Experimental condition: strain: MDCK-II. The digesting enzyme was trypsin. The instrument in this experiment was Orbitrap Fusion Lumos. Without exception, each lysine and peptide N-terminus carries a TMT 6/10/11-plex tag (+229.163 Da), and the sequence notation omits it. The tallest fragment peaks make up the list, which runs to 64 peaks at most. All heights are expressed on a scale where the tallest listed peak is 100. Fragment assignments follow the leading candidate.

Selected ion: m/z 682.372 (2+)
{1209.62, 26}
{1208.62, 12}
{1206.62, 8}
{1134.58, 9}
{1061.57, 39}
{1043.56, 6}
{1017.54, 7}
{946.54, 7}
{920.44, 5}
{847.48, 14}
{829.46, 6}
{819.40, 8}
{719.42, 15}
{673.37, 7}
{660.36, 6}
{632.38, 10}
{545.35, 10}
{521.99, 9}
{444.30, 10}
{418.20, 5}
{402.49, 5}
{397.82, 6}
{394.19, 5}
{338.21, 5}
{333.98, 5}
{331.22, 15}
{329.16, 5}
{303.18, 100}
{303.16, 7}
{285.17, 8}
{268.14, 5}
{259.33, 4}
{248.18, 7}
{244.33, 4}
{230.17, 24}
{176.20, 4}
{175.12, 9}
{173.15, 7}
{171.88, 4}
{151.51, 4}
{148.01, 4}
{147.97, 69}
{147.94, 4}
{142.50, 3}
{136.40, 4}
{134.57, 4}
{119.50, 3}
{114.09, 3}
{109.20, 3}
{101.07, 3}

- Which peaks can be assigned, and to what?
  175.12: y1; 303.18: y2; 418.20: y3; 819.40: y7; 920.44: y8; 331.22: b1; 444.30: b2; 545.35: b3; 632.38: b4; 719.42: b5; 847.48: b6; 946.54: b7; 1061.57: b8; 285.17: y2-H2O; 829.46: b6-H2O; 1043.56: b8-H2O; 673.37: parent-H2O(2+); 101.07: Q immonium; 230.17: whole tag

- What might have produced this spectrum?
  TLTSSQVDQR
Certainty: 0.99

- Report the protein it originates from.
  TBC1 domain family member 2A (TBC1D2, A0A8P0PQJ0), residues 751 to 760 (not unique: other genes encoding it, 2).

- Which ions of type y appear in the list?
  y1, y2, y3, y7 and y8.

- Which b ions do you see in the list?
  b1, b2, b3, b4, b5, b6, b7 and b8.

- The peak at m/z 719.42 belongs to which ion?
  The peak at m/z 719.42 is assigned to b5, which represents the first 5 residues (TLTSS), charge 1+.